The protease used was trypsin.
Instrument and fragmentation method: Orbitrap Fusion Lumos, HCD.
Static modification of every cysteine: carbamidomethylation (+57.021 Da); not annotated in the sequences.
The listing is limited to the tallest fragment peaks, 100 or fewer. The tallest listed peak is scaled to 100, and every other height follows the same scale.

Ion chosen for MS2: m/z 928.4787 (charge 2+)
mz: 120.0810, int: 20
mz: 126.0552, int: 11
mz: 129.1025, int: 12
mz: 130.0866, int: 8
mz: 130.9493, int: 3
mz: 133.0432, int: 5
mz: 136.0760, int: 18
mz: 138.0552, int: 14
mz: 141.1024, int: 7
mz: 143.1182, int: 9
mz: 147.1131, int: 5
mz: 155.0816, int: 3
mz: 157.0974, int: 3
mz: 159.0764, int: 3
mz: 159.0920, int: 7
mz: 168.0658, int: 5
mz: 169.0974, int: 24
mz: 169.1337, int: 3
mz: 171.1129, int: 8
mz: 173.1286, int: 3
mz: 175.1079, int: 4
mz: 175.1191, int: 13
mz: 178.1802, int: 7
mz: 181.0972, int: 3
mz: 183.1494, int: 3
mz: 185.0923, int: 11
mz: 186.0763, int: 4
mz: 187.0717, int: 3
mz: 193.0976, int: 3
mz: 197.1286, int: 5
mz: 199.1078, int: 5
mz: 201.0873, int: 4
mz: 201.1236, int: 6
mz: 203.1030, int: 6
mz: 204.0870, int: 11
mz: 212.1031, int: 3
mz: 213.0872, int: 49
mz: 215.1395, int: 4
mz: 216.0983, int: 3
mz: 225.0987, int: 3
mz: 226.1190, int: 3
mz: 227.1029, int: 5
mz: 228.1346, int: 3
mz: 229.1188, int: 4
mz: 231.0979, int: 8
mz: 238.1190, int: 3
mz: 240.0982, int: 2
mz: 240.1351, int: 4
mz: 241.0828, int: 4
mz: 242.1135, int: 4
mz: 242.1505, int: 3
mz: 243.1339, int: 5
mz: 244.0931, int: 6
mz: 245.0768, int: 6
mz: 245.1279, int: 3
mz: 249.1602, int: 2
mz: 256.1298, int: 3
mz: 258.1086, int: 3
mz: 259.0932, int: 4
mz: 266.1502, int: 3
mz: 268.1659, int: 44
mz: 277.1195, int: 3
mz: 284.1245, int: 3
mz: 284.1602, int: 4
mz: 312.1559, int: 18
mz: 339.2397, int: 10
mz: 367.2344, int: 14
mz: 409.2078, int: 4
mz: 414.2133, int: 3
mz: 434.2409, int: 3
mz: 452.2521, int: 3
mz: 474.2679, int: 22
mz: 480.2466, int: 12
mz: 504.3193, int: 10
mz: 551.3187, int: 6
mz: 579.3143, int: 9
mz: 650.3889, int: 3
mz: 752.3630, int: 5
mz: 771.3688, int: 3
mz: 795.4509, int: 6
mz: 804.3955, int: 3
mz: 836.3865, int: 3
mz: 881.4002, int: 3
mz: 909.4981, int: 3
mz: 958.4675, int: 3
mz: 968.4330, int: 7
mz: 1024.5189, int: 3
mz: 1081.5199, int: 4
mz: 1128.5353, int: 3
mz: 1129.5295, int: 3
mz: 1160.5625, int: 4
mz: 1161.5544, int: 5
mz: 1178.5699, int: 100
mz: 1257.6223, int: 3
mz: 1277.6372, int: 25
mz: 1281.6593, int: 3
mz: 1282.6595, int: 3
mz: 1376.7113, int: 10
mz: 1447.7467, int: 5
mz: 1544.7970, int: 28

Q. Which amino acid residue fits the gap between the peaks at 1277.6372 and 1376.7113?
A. The two peaks differ by 99.0741; this matches valine (V), residue mass 99.0684.

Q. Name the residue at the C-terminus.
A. R, that is, arginine.

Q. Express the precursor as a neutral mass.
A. Computed: 1854.943 Da. Method: (m/z − 1.00728) × 2.

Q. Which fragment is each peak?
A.
y1 +R 175.1191
y4 +AVE 474.2679
y6 +YD 752.3630
y7 +E 881.4002
y8 +S 968.4330
y9 +L 1081.5199
y10 +P 1178.5699
y11 +V 1277.6372
y12 +V 1376.7113
y13 +A 1447.7467
y14 +P 1544.7970
b2 +PD 213.0872
b3 +V 312.1559
b4 +P 409.2078
b5 +A 480.2466
b6 +V 579.3143
y10-H2O 1160.5625
a2 185.0923
a3 284.1602
a5 452.2521
a6 551.3187
internal PA-CO 141.1024
internal AV-CO 143.1182
internal DA-CO 159.0764
internal PA 169.0974
internal VP-CO 169.1337
internal AV 171.1129
internal LS-CO 173.1286
internal DA 187.0717
internal VP 197.1286
internal LS 201.1236
internal VE 229.1188
internal VPA 268.1659
internal VPAV 367.2344
imm Y 136.0760

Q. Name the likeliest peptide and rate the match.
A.
* PDVPAVVPLSEYDAVER | 99%

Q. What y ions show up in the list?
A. y1, y4, y6, y7, y8, y9, y10, y11, y12, y13 and y14.